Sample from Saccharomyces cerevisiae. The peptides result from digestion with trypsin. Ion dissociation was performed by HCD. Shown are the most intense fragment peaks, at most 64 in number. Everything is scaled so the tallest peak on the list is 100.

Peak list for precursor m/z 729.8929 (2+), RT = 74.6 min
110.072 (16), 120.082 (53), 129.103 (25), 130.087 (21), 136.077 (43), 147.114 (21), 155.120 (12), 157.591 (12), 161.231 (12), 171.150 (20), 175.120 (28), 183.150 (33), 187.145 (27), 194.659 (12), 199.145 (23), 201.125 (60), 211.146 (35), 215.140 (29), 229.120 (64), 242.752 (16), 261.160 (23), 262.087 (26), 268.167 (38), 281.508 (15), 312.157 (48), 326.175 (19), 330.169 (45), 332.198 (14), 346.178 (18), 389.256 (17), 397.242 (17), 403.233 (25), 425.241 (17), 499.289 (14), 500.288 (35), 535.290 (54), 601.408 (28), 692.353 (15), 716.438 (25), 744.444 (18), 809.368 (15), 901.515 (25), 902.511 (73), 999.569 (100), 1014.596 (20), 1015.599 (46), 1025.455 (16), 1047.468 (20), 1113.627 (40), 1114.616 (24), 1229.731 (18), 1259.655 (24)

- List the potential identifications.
  VVM[Oxidation]NPWDVILTR
Conf.: confident

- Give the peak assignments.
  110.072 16 n/a
120.082 53 n/a
129.103 25 n/a
130.087 21 n/a
136.077 43 n/a
147.114 21 n/a
155.120 12 n/a
157.591 12 n/a
161.231 12 n/a
171.150 20 a2
175.120 28 y1
183.150 33 n/a
187.145 27 n/a
194.659 12 n/a
199.145 23 b2
201.125 60 n/a
211.146 35 n/a
215.140 29 n/a
229.120 64 n/a
242.752 16 n/a
261.160 23 n/a
262.087 26 n/a
268.167 38 n/a
281.508 15 n/a
312.157 48 n/a
326.175 19 n/a
330.169 45 n/a
332.198 14 n/a
346.178 18 b3
389.256 17 y3
397.242 17 n/a
403.233 25 n/a
425.241 17 n/a
499.289 14 n/a
500.288 35 y8^2
535.290 54 n/a
601.408 28 y5
692.353 15 n/a
716.438 25 y6
744.444 18 n/a
809.368 15 n/a
901.515 25 n/a
902.511 73 y7
999.569 100 y8
1014.596 20 n/a
1015.599 46 n/a
1025.455 16 n/a
1047.468 20 n/a
1113.627 40 y9
1114.616 24 n/a
1229.731 18 n/a
1259.655 24 n/a